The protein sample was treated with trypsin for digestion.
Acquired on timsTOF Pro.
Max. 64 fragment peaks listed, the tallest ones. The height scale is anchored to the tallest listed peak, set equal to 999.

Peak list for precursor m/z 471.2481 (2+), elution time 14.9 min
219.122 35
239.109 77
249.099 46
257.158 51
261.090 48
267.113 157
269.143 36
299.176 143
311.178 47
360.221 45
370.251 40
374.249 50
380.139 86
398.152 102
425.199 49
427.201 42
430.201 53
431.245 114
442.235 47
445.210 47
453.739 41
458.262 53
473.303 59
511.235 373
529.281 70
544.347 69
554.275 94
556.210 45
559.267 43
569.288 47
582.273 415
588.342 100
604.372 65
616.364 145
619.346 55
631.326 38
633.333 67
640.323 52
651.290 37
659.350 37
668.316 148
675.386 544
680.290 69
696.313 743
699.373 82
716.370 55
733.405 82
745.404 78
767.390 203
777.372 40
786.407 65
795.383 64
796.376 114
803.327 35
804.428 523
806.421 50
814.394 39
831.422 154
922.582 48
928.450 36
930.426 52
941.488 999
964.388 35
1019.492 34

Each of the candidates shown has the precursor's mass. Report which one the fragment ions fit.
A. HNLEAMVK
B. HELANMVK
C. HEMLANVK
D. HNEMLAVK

Answer: C

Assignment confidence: confident, 99%
Annotated peaks: 360.221 y3+, 544.347 y5+, 675.386 y6+, 804.428 y7+, 267.113 b2+, 398.152 b3+, 511.235 b4+, 582.273 b5+, 696.313 b6+, 795.383 b7+, 786.407 y7-H2O+, 249.099 b2-H2O+, 380.139 b3-H2O+, 777.372 b7-H2O+, 554.275 a5+, 668.316 a6+, 767.390 a7+, 941.488 precursor+, 261.090 internal EM, 445.210 internal EMLA